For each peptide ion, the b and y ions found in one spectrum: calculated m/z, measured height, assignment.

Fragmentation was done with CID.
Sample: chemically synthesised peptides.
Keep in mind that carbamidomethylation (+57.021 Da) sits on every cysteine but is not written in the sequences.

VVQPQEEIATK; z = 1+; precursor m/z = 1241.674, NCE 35
424.255 1 b4
432.282 5 y4
552.314 2 b5
561.324 11 y5
681.357 4 b6
690.367 11 y6
810.399 14 b7
818.425 1 y7
915.478 100 y8
923.483 20 b8
994.520 15 b9
1043.537 6 y9
1095.568 7 b10
1142.605 2 y10

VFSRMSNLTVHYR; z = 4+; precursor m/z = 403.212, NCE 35
159.085 1 y3³⁺
169.595 1 y2²⁺
175.119 1 y1
192.108 1 y4³⁺
225.791 1 y5³⁺
238.124 1 y3²⁺
245.642 1 b4²⁺
247.144 5 b2
263.485 1 y6³⁺
287.658 1 y4²⁺
301.500 1 y7³⁺
311.163 1 b5²⁺
330.510 1 y8³⁺
334.176 1 b3
338.182 2 y2
374.190 1 y9³⁺
394.724 4 y6²⁺
411.700 1 b7²⁺
424.889 1 b11³⁺
451.746 1 y7²⁺
455.235 100 y11³⁺
468.242 1 b8²⁺
475.241 2 y3
479.243 1 b12³⁺
490.277 1 b4
495.262 2 y8²⁺
504.258 81 y12³⁺
518.766 1 b9²⁺
560.782 1 y9²⁺
574.310 2 y4
621.318 1 b5
675.357 2 y5
682.349 1 y11²⁺
708.350 1 b6
718.361 1 b12²⁺
788.441 1 y6
822.393 1 b7
935.477 1 b8
1036.524 1 b9

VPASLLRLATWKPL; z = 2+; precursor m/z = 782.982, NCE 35
229.155 10 y2
268.166 1 b3
355.198 2 b4
357.250 12 y3
369.237 2 b7²⁺
461.298 1 b9²⁺
468.282 2 b5
511.821 2 b10²⁺
543.329 3 y4
549.345 1 y9²⁺
581.366 6 b6
604.861 8 b11²⁺
605.887 2 y10²⁺
644.377 10 y5
649.403 2 y11²⁺
668.909 100 b12²⁺
715.414 7 y6
717.435 38 b13²⁺
733.448 15 y13²⁺
737.467 12 b7
828.498 2 y7
850.551 10 b8
921.588 52 b9
984.599 4 y8
1022.636 33 b10
1097.683 4 y9
1208.715 79 b11
1210.767 4 y10
1297.799 1 y11
1336.810 65 b12
1368.836 2 y12
1433.863 1 b13

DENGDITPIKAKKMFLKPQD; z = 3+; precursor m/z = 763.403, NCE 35
244.129 3 y4²⁺
245.077 8 b2
262.103 2 y2
359.120 30 b3
359.156 30 y3
374.205 1 y6²⁺
416.141 3 b4
439.726 1 y7²⁺
487.251 11 y4
503.773 10 y8²⁺
531.168 9 b5
542.269 1 b10²⁺
567.821 4 y9²⁺
577.788 2 b11²⁺
600.335 9 y5
603.339 8 y10²⁺
644.252 13 b6
667.387 12 y11²⁺
705.883 30 b13²⁺
745.300 25 b7
747.404 21 y6
771.403 2 b14²⁺
772.455 22 y13²⁺
822.979 67 y14²⁺
842.353 1 b8
844.937 8 b15²⁺
878.444 32 y7
879.521 75 y15²⁺
901.479 13 b16²⁺
937.034 31 y16²⁺
955.437 2 b9
965.527 100 b17²⁺
965.545 100 y17²⁺
1006.539 16 y8
1014.053 12 b18²⁺
1022.567 62 y18²⁺
1083.532 2 b10
1087.088 1 y19²⁺
1134.634 1 y9
1154.569 3 b11
1205.671 3 y10
1282.664 8 b12
1333.766 1 y11
1410.759 1 b13
1446.850 1 y12
1541.799 1 b14
1543.903 1 y13
1688.868 1 b15

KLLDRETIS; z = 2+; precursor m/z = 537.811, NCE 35
219.134 3 y2
242.186 4 b2
303.166 1 y5²⁺
320.182 1 y3
355.270 4 b3
360.680 1 y6²⁺
378.224 1 b6²⁺
417.222 1 y7²⁺
428.748 18 b7²⁺
449.224 4 y4
470.297 12 b4
485.290 100 b8²⁺
605.325 17 y5
626.398 3 b5
720.352 15 y6
755.441 7 b6
833.436 50 y7
856.489 8 b7
946.520 36 y8
969.573 2 b8

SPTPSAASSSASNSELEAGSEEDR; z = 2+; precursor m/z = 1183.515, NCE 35
383.193 1 b4
419.188 2 y3
470.225 1 b5
541.262 2 b6
548.231 4 y4
612.299 3 b7
635.263 6 y5
668.287 1 y12²⁺
692.285 27 y6
699.331 2 b8
747.321 1 y14²⁺
763.322 42 y7
786.363 2 b9
790.837 1 y15²⁺
834.353 1 y16²⁺
873.395 2 b10
877.869 1 y17²⁺
892.364 28 y8
913.388 1 y18²⁺
944.432 5 b11
948.906 1 y19²⁺
992.422 1 y20²⁺
1005.448 24 y9
1040.949 100 y21²⁺
1134.491 10 y10
1139.999 3 y23²⁺
1145.507 4 b13
1221.523 19 y11
1232.539 1 b14
1335.566 14 y12
1361.582 5 b15
1422.598 34 y13
1474.666 7 b16
1493.635 17 y14
1580.667 22 y15
1603.708 11 b17
1667.699 19 y16
1674.745 6 b18
1731.767 2 b19
1754.731 30 y17
1818.799 1 b20
1825.768 15 y18
1896.805 5 y19
1947.841 2 b21
1983.837 2 y20

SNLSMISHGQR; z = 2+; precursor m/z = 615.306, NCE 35
175.119 3 y1
202.082 16 b2
303.178 4 y2
315.166 18 b3
349.191 3 y6²⁺
360.199 28 y3
402.198 10 b4
414.711 8 y7²⁺
458.227 21 y8²⁺
464.221 1 b9²⁺
497.258 32 y4
514.769 59 y9²⁺
528.251 2 b10²⁺
533.239 13 b5
571.790 8 y10²⁺
584.290 100 y5
646.323 9 b6
697.374 53 y6
733.355 6 b7
828.414 40 y7
870.414 13 b8
915.447 56 y8
927.435 3 b9
1028.531 6 y9
1055.494 11 b10

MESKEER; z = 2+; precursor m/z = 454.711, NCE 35
175.119 12 y1
261.090 27 b2
281.153 1 y4²⁺
303.134 4 b5²⁺
304.162 41 y2
324.669 48 y5²⁺
348.122 6 b3
389.190 10 y6²⁺
433.204 40 y3
476.217 5 b4
561.299 13 y4
605.260 26 b5
648.331 100 y5
734.303 7 b6
777.374 16 y6

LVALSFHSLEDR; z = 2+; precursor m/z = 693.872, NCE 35
213.160 9 b2
284.197 18 b3
290.146 16 y2
378.685 3 y6²⁺
397.281 3 b4
419.188 8 y3
428.240 1 b8²⁺
452.220 2 y7²⁺
484.313 4 b5
484.782 4 b9²⁺
495.736 12 y8²⁺
532.273 11 y4
549.303 1 b10²⁺
552.278 27 y9²⁺
587.796 100 y10²⁺
619.305 46 y5
631.381 3 b6
637.330 15 y11²⁺
756.363 61 y6
768.440 18 b7
855.472 6 b8
903.432 41 y7
968.556 3 b9
990.464 73 y8
1097.599 17 b10
1103.548 12 y9
1174.585 23 y10
1212.626 12 b11
1273.654 1 y11

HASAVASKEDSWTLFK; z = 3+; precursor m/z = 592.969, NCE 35
184.090 1 b4²⁺
204.136 1 y3²⁺
209.103 17 b2
269.143 2 b6²⁺
294.181 13 y2
296.135 3 b3
312.659 1 b7²⁺
347.700 1 y5²⁺
367.172 6 b4
376.706 1 b8²⁺
391.216 1 y6²⁺
407.265 6 y3
441.227 10 b9²⁺
466.241 15 b5
498.741 20 b10²⁺
508.313 11 y4
513.251 1 y8²⁺
537.278 23 b6
542.257 3 b11²⁺
577.298 14 y9²⁺
620.814 10 y10²⁺
624.310 17 b7
635.297 3 b12²⁺
656.333 7 y11²⁺
685.820 5 b13²⁺
694.392 7 y5
705.867 7 y12²⁺
741.385 10 y13²⁺
742.362 11 b14²⁺
752.405 8 b8
781.424 19 y6
784.901 100 y14²⁺
815.897 11 b15²⁺
820.420 60 y15²⁺
881.448 1 b9
896.451 29 y7
996.474 1 b10
1025.494 39 y8
1083.506 1 b11
1153.589 2 y9
1240.621 2 y10
1269.586 1 b12
1311.658 1 y11
1410.726 1 y12
1483.718 1 b14